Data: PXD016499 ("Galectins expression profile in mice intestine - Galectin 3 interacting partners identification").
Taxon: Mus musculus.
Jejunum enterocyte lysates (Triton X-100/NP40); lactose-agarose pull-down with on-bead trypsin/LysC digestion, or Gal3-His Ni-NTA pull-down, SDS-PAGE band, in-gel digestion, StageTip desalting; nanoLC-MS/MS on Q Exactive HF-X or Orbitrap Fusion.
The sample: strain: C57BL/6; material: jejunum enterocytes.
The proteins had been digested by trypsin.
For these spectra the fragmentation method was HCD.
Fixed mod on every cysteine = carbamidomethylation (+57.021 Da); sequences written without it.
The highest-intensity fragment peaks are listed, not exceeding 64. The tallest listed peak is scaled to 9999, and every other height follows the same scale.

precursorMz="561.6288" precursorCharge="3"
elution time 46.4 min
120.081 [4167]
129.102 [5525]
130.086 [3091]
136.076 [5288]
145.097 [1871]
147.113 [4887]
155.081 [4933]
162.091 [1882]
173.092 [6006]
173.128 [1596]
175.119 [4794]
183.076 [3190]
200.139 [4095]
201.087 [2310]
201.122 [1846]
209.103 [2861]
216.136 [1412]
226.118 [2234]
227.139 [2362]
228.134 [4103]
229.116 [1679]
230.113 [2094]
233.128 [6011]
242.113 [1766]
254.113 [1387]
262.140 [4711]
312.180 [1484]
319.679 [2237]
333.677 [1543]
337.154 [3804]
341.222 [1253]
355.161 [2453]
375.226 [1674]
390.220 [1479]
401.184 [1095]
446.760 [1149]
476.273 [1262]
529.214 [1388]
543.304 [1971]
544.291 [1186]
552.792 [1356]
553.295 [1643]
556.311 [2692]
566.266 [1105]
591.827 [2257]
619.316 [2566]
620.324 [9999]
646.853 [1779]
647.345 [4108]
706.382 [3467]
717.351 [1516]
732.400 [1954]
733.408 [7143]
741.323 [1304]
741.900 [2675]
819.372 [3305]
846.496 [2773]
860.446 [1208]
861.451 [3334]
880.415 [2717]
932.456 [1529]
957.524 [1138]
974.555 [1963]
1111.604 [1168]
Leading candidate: EAATQAHQILGSTIDK
Probability: 0.99
Competing matches: none
PTMs: none; Formula: C71H119N21O26; Calculated mass: 1681.8635 Da; Mass error: +0.6 ppm; Share of listed intensity explained: 49%; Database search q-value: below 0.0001; Source protein: Glutamine--tRNA ligase (Qars1, Q8BML9); Species: Mus musculus; Neutral mass: 1681.865 Da; Order taken from the database: E1-A2, T4-Q5, G11-S12
Ion assignments:
120.081 [4167] <?>
129.102 [5525] <y(1)-H2O>
130.086 [3091] <y(1)-NH3>
136.076 [5288] <?>
145.097 [1871] <?>
147.113 [4887] <y(1)>
155.081 [4933] <?>
162.091 [1882] <?>
173.092 [6006] <a(2)>
173.128 [1596] <?>
175.119 [4794] <?>
183.076 [3190] <b(2)-H2O>
200.139 [4095] <?>
201.087 [2310] <b(2)>
201.122 [1846] <?>
209.103 [2861] <internal AH>
216.136 [1412] <?>
226.118 [2234] <?>
227.139 [2362] <?>
228.134 [4103] <?>
229.116 [1679] <?>
230.113 [2094] <internal TQ>
233.128 [6011] <?>
242.113 [1766] <?>
254.113 [1387] <b(3)-H2O>
262.140 [4711] <y(2)>
312.180 [1484] <?>
319.679 [2237] <?>
333.677 [1543] <?>
337.154 [3804] <?>
341.222 [1253] <?>
355.161 [2453] <?>
375.226 [1674] <y(3)>
390.220 [1479] <?>
401.184 [1095] <?>
446.760 [1149] <?>
476.273 [1262] <y(4)>
529.214 [1388] <?>
543.304 [1971] <?>
544.291 [1186] <?>
552.792 [1356] <?>
553.295 [1643] <?>
556.311 [2692] <y(10)^2>
566.266 [1105] <?>
591.827 [2257] <y(11)^2>
619.316 [2566] <?>
620.324 [9999] <y(6)>
646.853 [1779] <y(12)-H2O^2>
647.345 [4108] <y(12)-NH3^2>
706.382 [3467] <y(13)^2>
717.351 [1516] <?>
732.400 [1954] <?>
733.408 [7143] <y(7)>
741.323 [1304] <?>
741.900 [2675] <y(14)^2>
819.372 [3305] <b(8)-H2O>
846.496 [2773] <y(8)>
860.446 [1208] <?>
861.451 [3334] <?>
880.415 [2717] <?>
932.456 [1529] <b(9)-H2O>
957.524 [1138] <y(9)-NH3>
974.555 [1963] <y(9)>
1111.604 [1168] <y(10)>